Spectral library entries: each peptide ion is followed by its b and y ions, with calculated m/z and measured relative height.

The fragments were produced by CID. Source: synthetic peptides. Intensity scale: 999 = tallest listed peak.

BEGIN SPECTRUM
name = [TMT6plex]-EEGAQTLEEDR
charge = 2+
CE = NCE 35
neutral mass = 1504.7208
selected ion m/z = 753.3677
peak_mz  I  Ion
290.146  350  y2
331.161  160  y5++
359.213  380  b1
419.188  310  y3
488.255  529  b2
545.277  190  b3
548.231  100  y4
616.314  310  b4
661.315  110  y5
762.363  140  y6
845.420  400  b6
890.421  100  y7
958.504  380  b7
961.458  120  y8
1018.480  809  y9
1087.547  729  b8
1147.523  420  y10
1216.589  569  b9
1331.616  999  b10
END SPECTRUM

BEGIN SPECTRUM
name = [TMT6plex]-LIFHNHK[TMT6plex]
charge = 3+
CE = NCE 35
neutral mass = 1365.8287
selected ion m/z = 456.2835
peak_mz  I  Ion
188.642  30  y1++
257.171  200  y2++
314.192  450  y3++
343.254  999  b1
370.736  270  b4++
376.276  679  y1
382.722  110  y4++
427.758  529  b5++
456.256  10  y5++
496.287  350  b6++
512.798  40  y6++
513.335  569  y2
603.407  420  b3
627.378  120  y3
740.466  290  b4
854.509  130  b5
END SPECTRUM

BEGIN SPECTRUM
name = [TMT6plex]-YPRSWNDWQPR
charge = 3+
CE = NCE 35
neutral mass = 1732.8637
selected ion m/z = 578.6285
peak_mz  I  Ion
175.119  40  y1
272.172  120  y2
323.697  140  b3++
351.172  30  y5++
367.213  50  b4++
393.234  210  b1
400.230  80  y3
460.253  140  b5++
490.286  30  b2
501.233  110  y7++
517.274  230  b6++
544.749  90  y8++
574.788  10  b7++
586.310  999  y4
622.800  30  y9++
646.387  30  b3
667.828  150  b8++
671.326  110  y10++
701.337  130  y5
731.857  360  b9++
733.419  30  b4
780.383  170  b10++
815.379  110  y6
919.499  50  b5
1001.459  60  y7
1033.542  40  b6
1088.491  50  y8
1334.648  20  b8
END SPECTRUM

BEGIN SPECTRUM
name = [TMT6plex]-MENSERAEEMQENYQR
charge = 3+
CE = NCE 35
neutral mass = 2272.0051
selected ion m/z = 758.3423
peak_mz  I  Ion
303.178  30  y2
355.167  10  y5++
361.211  100  b1
466.241  90  y3
484.716  10  y7++
488.740  330  b6++
490.253  250  b2
524.258  60  b7++
580.284  639  y4
588.779  539  b8++
604.296  140  b3
649.278  20  y10++
653.301  769  b9++
691.328  200  b4
709.326  270  y5
718.821  330  b10++
727.328  589  y11++
782.850  340  b11++
791.849  60  y12++
820.371  470  b5
835.365  100  y13++
837.385  350  y6
847.372  999  b12++
892.387  559  y14++
904.393  969  b13++
956.908  310  y15++
968.425  579  y7
976.472  50  b6
985.925  420  b14++
1047.509  10  b7
1049.954  460  b15++
1097.468  380  y8
1176.552  30  b8
1226.511  110  y9
1297.548  190  y10
1305.594  20  b9
1436.635  30  b10
1564.693  10  b11
END SPECTRUM